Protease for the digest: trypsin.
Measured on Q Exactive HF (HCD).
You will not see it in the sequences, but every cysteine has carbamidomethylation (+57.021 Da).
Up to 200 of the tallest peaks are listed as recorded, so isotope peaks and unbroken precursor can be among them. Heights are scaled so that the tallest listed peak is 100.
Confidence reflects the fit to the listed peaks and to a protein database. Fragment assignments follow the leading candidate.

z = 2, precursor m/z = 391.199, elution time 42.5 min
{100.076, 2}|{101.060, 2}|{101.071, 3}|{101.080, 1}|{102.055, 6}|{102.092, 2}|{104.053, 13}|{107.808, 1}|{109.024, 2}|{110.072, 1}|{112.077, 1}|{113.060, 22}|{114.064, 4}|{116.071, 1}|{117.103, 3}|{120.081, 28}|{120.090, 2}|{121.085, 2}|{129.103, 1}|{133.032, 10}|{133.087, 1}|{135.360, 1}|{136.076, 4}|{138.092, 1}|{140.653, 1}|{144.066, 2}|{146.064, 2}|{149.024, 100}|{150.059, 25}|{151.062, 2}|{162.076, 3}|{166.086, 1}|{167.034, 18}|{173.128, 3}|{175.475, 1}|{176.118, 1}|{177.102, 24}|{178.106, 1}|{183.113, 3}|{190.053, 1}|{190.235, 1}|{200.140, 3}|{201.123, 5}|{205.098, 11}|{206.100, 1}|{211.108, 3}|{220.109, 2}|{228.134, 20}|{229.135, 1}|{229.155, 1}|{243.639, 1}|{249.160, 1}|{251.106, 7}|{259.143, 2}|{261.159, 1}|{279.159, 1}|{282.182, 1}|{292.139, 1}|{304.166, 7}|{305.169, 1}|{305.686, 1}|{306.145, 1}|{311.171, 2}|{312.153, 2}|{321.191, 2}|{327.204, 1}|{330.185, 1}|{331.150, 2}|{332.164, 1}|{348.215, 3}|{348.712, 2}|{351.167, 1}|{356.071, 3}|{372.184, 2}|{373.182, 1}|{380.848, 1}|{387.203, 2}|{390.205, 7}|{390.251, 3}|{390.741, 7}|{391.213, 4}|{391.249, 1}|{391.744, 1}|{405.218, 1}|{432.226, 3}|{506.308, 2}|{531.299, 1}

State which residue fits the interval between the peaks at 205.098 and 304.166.
The interval measures 99.068 and matches valine (V), residue mass 99.068.

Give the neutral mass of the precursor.
Mass (neutral) 780.383 Da, computed as (m/z − 1.00728) × 2.

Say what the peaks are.
120.08 [immonium F]; 150.06 [y1]; 177.10 [a2]; 104.05 [immonium M]; 205.10 [b2]; 251.11 [y2]; 304.17 [b3]; 101.07 [immonium Q]; 432.23 [b4]; 121.09 [immonium F M+1]; 151.06 [y1 M+1]; 178.11 [a2 M+1]; 332.16 [y3-H2O]; 327.20 [internal VQV]; 305.17 [b3 M+1]; 206.10 [b2 M+1]; 531.30 [b5]

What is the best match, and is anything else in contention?
GFVQVTM
Match confidence: fairly confident, 95%

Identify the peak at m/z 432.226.
The peak at m/z 432.226 is the ion b4, which here means the first 4 residues (GFVQ), charge 1+.

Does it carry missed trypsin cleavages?
Count: 0.

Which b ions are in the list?
b2, b3, b4 and b5.